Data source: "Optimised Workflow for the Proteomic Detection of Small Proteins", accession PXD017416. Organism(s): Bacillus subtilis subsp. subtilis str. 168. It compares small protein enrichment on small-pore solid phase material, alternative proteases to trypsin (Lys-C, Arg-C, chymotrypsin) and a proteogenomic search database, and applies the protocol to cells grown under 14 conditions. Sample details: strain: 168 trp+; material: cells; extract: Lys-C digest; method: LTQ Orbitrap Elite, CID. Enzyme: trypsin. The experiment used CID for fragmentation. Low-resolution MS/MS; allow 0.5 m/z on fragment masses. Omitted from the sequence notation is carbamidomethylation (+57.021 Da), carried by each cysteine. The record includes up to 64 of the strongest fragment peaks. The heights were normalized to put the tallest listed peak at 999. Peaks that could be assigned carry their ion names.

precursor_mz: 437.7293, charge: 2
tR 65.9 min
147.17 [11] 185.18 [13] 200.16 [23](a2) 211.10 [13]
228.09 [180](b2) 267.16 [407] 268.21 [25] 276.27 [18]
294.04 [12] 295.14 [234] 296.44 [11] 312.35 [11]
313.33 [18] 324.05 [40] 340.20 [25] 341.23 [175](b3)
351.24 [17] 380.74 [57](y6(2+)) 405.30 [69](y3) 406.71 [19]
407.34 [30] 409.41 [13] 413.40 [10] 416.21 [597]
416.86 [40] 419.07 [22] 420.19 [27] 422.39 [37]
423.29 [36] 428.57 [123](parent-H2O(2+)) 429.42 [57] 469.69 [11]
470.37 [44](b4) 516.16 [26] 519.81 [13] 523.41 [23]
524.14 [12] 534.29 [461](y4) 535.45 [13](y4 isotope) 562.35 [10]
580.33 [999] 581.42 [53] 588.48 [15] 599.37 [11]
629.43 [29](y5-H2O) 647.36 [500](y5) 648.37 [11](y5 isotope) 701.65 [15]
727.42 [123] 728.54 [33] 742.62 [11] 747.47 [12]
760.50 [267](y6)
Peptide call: (carb)-ALLEEEK
Reliability: likely, 80%